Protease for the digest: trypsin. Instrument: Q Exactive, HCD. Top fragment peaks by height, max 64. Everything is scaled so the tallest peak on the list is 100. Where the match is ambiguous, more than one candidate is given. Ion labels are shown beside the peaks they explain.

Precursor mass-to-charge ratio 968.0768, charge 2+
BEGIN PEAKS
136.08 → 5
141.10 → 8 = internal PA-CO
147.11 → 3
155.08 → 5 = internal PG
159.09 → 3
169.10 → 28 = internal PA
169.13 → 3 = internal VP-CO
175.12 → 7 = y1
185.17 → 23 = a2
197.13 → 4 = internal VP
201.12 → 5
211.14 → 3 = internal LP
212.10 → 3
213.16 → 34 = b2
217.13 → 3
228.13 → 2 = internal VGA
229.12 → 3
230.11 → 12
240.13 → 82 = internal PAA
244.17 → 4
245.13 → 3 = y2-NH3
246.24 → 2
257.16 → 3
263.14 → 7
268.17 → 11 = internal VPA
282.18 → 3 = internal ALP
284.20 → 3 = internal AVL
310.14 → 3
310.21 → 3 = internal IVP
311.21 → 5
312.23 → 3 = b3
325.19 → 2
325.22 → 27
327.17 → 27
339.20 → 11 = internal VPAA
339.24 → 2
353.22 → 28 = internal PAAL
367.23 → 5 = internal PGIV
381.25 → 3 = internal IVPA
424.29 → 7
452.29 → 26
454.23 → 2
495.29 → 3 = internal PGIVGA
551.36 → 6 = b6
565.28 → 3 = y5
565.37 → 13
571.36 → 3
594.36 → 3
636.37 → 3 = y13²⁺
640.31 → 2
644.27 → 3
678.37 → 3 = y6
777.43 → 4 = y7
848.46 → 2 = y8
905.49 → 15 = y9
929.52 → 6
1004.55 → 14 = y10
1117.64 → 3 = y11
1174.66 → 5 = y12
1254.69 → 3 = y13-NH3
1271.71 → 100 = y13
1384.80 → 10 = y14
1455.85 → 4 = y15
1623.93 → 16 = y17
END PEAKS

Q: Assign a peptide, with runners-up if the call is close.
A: VIVPAALPGIVGAVLMTASR
Conf.: almost certain

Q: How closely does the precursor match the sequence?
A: With a calculated m/z of 968.0766, the error comes to +0.2 ppm.